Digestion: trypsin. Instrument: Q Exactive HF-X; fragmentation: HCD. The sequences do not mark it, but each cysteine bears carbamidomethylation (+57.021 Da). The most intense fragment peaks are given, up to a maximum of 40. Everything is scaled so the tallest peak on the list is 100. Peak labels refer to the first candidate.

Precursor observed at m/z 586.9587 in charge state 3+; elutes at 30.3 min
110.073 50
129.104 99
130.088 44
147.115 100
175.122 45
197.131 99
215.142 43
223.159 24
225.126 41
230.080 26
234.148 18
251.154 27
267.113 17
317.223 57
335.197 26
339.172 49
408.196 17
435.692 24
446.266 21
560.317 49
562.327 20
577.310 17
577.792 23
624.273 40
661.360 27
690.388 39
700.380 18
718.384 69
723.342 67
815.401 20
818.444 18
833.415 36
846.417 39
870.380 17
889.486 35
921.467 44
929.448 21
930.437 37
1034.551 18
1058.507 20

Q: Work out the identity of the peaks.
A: y1 at 147.115 | y2 at 234.148 | y3 at 335.197 | y5 at 562.327 | y6 at 690.388 | y7 at 818.444 | y8 at 889.486 | b2 at 267.113 | b5 at 624.273 | b6 at 723.342 | b7 at 870.380 | b7²⁺ at 435.692 | y1-H2O at 129.104 | y1-NH3 at 130.088 | imm H at 110.073

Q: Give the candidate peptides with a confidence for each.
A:
* EHVEEVM(+15.99)AQQNLTSK: 0.99

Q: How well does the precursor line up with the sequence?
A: Expected m/z 586.9491; deviation +16.4 ppm.

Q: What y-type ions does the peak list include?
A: y1, y2, y3, y5, y6, y7 and y8.

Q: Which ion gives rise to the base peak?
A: m/z 147.115 is identified as y1, representing the last residue (K), charge 1+.

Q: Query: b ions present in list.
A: b2, b5, b6 and b7.